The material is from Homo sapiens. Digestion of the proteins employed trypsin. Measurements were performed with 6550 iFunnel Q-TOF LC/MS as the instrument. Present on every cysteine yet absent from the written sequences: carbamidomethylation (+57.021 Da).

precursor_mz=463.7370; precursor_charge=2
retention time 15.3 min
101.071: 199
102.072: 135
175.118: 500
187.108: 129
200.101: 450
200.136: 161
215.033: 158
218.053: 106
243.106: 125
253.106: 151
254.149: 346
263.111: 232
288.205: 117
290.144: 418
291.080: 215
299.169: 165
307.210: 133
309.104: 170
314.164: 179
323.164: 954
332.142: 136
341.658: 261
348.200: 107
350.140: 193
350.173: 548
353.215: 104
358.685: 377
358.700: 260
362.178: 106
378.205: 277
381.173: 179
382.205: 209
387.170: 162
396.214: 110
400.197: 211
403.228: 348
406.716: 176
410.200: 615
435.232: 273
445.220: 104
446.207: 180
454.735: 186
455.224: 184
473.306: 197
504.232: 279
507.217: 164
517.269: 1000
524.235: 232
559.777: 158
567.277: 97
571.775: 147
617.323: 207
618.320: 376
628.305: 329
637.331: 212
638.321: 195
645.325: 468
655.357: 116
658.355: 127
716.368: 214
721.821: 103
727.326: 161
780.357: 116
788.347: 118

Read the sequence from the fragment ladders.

The neutral mass of the precursor (m/z 463.7370, 2+) is 925.459 Da.

We read the y series from the C-terminus, starting from water plus a proton (19.018):
y1 175.118: +156.100 = R
y2 290.144: +115.026 = D
y3 403.228: +113.084 = L/I
y4 517.269: +114.041 = N
y5 645.325: +128.056 = Q
y6 716.368: +71.043 = A
Delta (MH+ - last y): 210.10 = a gap (residues unknown)

b ions in order from the N-terminus, measured from a proton (1.007):
b? 410.200: +409.193 = a gap (residues unknown)
b? 524.235: +114.035 = N
b? 637.331: +113.096 = L/I
From: last b ion; to: whole peptide (MH+ - H2O); difference: 271.13 = a gap, perhaps D + R

Together the steps give <210.10>AQNLDR, with each open stretch written as its mass. L is written for L/I.

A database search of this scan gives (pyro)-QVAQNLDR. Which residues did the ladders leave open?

(pyro)-QV accounts for the 210.10 gap (calc. 210.100).
The whole peptide comes to 925.462 Da, against 925.459 measured.

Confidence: very strong, 99%
Explained peaks: 101.071 = immonium Q, 175.118 = y1, 200.101 = AQ internal, 243.106 = QN internal, 254.149 = a3, 290.144 = y2, 299.169 = VAQ internal, 314.164 = y5-H2O++, 323.164 = y5++, 350.173 = y6-NH3++, 358.685 = y6++, 382.205 = a4, 403.228 = y3, 410.200 = b4, 454.735 = parent-H2O++, 455.224 = parent-NH3++, 507.217 = b5-NH3, 517.269 = y4, 524.235 = b5, 628.305 = y5-NH3, 637.331 = b6, 645.325 = y5, 716.368 = y6